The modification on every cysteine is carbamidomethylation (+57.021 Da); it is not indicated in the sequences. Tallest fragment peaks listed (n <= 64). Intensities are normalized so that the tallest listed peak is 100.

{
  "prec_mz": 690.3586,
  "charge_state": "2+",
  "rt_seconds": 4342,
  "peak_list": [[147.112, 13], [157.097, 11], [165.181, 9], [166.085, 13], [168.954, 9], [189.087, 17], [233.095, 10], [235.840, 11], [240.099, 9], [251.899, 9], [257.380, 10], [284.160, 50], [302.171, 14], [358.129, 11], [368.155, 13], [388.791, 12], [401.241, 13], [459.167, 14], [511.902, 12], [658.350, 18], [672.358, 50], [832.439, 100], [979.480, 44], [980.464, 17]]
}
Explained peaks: y1 (147.11) | y8 (832.44) | y9 (979.48) | b2 (189.09) | b3 (302.17) | b4 (401.24) | b3-H2O (284.16)
ID: STIVM(ox)PETASISK (high)
Modified residues: oxidation on M5
Formula: C58H102N14O22S
Calculated monoisotopic mass: 1378.7014 Da
Bond coverage: 5 of 12
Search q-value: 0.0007
Protein: Threonine ammonia-lyase (B9G79_13350, A0A1Z3NAI7)
Precursor neutral mass: 1378.703 Da

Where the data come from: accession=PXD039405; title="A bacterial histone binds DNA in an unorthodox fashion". Conditions of this sample: organism: Bdellovibrio bacteriovorus; material: cells; extract: whole cell extract; method: Q Exactive, HCD, 120 min gradient. The digesting enzyme was trypsin. Peptides were fragmented with HCD.